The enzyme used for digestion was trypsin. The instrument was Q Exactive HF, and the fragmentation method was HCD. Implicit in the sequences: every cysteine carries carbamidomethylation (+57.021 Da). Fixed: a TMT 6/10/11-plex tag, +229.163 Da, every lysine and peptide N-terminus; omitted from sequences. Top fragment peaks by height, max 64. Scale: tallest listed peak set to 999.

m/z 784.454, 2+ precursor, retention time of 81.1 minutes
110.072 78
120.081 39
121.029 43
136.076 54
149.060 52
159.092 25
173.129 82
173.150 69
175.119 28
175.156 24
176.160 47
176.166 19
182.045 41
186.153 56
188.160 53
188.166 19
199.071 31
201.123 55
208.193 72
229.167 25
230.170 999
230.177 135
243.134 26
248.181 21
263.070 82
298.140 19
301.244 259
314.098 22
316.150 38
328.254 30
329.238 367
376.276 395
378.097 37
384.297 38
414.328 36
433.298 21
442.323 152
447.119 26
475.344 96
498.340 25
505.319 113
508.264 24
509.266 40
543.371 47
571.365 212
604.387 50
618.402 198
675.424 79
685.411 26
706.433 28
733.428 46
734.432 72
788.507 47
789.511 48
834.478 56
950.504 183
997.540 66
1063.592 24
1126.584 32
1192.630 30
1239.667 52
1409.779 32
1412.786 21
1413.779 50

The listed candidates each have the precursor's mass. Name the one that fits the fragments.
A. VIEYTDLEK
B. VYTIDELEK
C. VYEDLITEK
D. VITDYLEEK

Choice A (VIEYTDLEK).

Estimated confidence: firm
Assigned peaks: 376.276 [y1] | 505.319 [y2] | 618.402 [y3] | 733.428 [y4] | 834.478 [y5] | 997.540 [y6] | 1126.584 [y7] | 1239.667 [y8] | 329.238 [b1] | 442.323 [b2] | 571.365 [b3] | 734.432 [b4] | 950.504 [b6] | 1063.592 [b7] | 1192.630 [b8] | 301.244 [a1] | 414.328 [a2] | 543.371 [a3] | 706.433 [a4] | 243.134 [int. IE] | 136.076 [Y immonium] | 230.170 [cleaved tag]